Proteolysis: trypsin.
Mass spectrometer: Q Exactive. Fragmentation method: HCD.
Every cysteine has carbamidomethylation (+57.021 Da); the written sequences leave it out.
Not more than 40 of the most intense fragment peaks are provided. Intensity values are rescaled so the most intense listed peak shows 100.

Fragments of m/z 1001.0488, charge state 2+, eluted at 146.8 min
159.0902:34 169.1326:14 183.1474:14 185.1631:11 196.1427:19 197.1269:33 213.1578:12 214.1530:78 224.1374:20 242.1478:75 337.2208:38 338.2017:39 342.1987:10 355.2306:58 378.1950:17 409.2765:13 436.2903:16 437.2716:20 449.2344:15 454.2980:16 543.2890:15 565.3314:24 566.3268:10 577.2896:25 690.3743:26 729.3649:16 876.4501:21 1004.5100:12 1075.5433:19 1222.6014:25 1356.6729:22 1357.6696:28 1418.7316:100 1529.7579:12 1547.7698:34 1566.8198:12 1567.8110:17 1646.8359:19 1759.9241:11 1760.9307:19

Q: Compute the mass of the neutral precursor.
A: Multiplying (m/z − 1.00728) by 2 gives a neutral mass of 2000.083 Da.

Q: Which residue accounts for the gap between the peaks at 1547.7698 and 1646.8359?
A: Between the peaks lies a gap of 99.0661, matching valine (V), for which the residue mass is 99.0684.

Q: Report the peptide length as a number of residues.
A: Number of residues: 18.

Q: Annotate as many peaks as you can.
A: 378.1950 = y4+, 449.2344 = y5+, 577.2896 = y6+, 690.3743 = y7+, 876.4501 = y8+, 1004.5100 = y9+, 1075.5433 = y10+, 1222.6014 = y11+, 1418.7316 = y13+, 1547.7698 = y14+, 1646.8359 = y15+, 1759.9241 = y16+, 242.1478 = b2+, 355.2306 = b3+, 454.2980 = b4+, 1529.7579 = y14-H2O+, 224.1374 = b2-H2O+, 337.2208 = b3-H2O+, 338.2017 = b3-NH3+, 436.2903 = b4-H2O+, 437.2716 = b4-NH3+, 565.3314 = b5-H2O+, 214.1530 = a2+, 169.1326 = int(PV-CO), 185.1631 = int(LV-CO), 197.1269 = int(PV), 213.1578 = int(LV), 342.1987 = int(LVE), 543.2890 = int(PVFAQ), 729.3649 = int(PVFAQW), 159.0902 = imm(W), 1760.9307 = y16+ iso1

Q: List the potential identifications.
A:
#1 QILVEPVFAQWIQASSGK (confidence 0.90)

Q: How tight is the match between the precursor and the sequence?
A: The calculated m/z comes out at 1001.0438, for an error of +5.0 ppm.

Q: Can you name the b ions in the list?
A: b2, b3 and b4.

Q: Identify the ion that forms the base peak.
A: That peak, m/z 1418.7316, is y13+: the last 13 residues (PVFAQWIQASSGK), charge 1+.